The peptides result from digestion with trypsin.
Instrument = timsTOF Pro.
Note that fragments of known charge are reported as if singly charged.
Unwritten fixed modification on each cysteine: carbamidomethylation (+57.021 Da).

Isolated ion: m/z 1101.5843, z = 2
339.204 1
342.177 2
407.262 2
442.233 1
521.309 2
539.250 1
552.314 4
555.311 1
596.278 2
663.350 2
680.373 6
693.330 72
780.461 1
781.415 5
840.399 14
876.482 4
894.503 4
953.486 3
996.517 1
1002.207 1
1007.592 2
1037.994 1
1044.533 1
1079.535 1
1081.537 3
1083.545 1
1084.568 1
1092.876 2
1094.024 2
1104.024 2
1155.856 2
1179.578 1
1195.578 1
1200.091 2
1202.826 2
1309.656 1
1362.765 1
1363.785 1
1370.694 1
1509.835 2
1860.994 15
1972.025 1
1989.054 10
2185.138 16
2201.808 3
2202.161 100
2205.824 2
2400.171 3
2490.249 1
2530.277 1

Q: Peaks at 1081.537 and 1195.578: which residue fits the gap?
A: Measured gap 114.041 versus residue mass 114.043: a match to asparagine (N).

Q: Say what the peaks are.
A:
  539.250 y5
  596.278 y6
  693.330 y7
  840.399 y8
  953.486 y9
  1081.537 y10
  1195.578 y11
  1860.994 y17
  1989.054 y18
  342.177 b3
  552.314 b5
  680.373 b6
  781.415 b7
  894.503 b8
  1007.592 b9
  1362.765 b12
  1509.835 b13
  1972.025 y18-NH3
  663.350 b6-NH3
  876.482 b8-H2O
  2202.161 parent
  339.204 int QPL

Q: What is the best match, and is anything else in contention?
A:
  VNQPLQTILNQLFPGYGSGR [99%]

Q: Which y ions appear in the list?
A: y5, y6, y7, y8, y9, y10, y11, y17 and y18.

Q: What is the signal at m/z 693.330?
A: The peak at m/z 693.330 belongs to y7, i.e. the last 7 residues (PGYGSGR), charge 1+.

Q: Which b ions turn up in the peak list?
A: b3, b5, b6, b7, b8, b9, b12 and b13.

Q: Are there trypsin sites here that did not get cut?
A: Missed cleavages: none.